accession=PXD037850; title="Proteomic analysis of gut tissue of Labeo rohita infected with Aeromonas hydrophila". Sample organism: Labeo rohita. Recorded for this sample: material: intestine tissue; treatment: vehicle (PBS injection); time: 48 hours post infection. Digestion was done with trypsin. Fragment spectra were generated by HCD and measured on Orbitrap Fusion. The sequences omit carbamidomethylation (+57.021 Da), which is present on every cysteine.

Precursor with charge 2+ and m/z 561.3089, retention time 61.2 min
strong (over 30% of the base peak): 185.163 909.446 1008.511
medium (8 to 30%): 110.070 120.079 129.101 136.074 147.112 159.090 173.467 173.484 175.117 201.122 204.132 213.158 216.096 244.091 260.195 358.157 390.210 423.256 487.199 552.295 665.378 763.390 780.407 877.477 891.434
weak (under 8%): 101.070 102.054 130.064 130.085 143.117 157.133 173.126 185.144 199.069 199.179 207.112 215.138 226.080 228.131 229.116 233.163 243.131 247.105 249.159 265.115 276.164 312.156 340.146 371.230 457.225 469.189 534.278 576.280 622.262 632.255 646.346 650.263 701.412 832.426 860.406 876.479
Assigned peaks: y1 +K 147.112, y2 +L 260.195, y3 +Y 423.256, y4 +E 552.295, y5 +I 665.378, y6 +D 780.407, y7 +E 909.446, y8 +V 1008.511, b2 +IV 213.158, b4 +ED 457.225, y1-H2O 129.101, y1-NH3 130.085, y7-H2O 891.434, a2 185.163, VE-CO internal 201.122, IE-CO internal 215.138, VE internal 229.116, IE internal 243.131, EDI-H2O internal 340.146, EDI internal 358.157, EDIE internal 487.199, imm(E) 102.054, imm(Y) 136.074
Call: IVEDIEYLK
Probability correct: 0.99
Other possibilities: none
PTMs: none; Molecular formula: C52H84N10O17; Calculated mass: 1120.6016 Da; Mass error: +1.5 ppm; Intensity explained: 60%; Cleavages seen: 8 of 8; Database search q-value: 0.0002; Species: Labeo rohita; Neutral mass: 1120.603 Da